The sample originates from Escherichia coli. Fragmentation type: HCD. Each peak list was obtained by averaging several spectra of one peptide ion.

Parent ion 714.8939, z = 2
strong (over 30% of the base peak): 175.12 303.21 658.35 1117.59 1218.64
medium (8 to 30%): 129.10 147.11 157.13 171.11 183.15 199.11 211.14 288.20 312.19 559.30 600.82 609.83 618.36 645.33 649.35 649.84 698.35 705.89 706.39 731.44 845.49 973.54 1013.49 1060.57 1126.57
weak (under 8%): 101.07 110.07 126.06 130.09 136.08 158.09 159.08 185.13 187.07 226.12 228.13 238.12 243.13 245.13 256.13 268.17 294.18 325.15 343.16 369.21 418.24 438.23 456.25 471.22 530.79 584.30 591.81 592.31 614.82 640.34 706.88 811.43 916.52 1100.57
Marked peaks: 175.12 y_1 +R, 303.21 y_2 +K, 418.24 y_3 +D, 618.36 y_5 +SI, 731.44 y_6 +I, 845.49 y_7 +N, 916.52 y_8 +A, 973.54 y_9 +G, 1060.57 y_10 +S, 530.79 y_10^2+, 1117.59 y_11 +G, 559.30 y_11^2+, 1218.64 y_12 +T, 609.83 y_12^2+, 658.35 y_13^2+ +P, 211.14 b_2 +LP, 312.19 b_3 +T, 369.21 b_4 +G, 456.25 b_5 +S, 584.30 b_7 +GA, 698.35 b_8 +N, 811.43 b_9 +I, 1126.57 b_12 +SID, 158.09 y_1-17, 1100.57 y_11-17, 600.82 y_12-18^2+, 649.35 y_13-18^2+, 649.84 y_13-17^2+, 294.18 b_3-18, 438.23 b_5-18, 183.15 a_2, 705.89 p-18^2+, 159.08 int. TG, 171.11 int. PT-28, 199.11 int. PT, 228.13 int. NI, 238.12 int. PTG-18, 256.13 int. PTG, 343.16 int. PTGS, 471.22 int. PTGSGA, 706.39 p-18^2+ iso1
Peptide candidates:
1) LPTGSGANISIDKR (prob. 99%)
Modifications: none | Chemical formula: C60H105N19O21 | Explained intensity: 82% | Backbone bonds with an ion: 12 of 13 | Protein: 4-diphosphocytidyl-2-C-methyl-D-erythritol kinase (ispE, P62615) | Residues: 84-97 | Taxon: Escherichia coli | Order not shown by the fragments: S10-I11